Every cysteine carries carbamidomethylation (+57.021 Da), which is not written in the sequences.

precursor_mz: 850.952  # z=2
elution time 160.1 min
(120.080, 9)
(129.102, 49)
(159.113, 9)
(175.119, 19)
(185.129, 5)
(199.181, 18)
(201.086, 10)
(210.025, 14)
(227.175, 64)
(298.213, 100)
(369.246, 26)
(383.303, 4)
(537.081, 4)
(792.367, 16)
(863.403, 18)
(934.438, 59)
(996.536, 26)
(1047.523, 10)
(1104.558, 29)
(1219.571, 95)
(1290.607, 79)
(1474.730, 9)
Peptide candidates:
1) LLALAN(+0.98)GIAACNTLER	very strong
PTMs: deamidation on N6; Share of listed intensity explained: 77%; Protein: CBS domain protein (PP_0354, Q88QY0); Protein positions: 550-565; Species: Pseudomonas putida; Order not fixed by the main ion series: N6-G7, C11-E15
Annotation: 175.119: y(1); 185.129: LA internal; 199.181: a(2); 227.175: b(2); 298.213: b(3); 369.246: LALA internal; 792.367: y(6); 863.403: y(7); 934.438: y(8); 1047.523: y(9); 1219.571: y(11); 1290.607: y(12); 1474.730: y(14)

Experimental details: Organism of origin: Pseudomonas putida KT2440. Conditions of this sample: strain: PaW85 (KT2440 isogenic); material: whole cells; genotype: wild type; medium: M9 glucose + casamino acids; time: mid-log phase. The proteins were cleaved with trypsin. The peptides were measured on LTQ Orbitrap XL.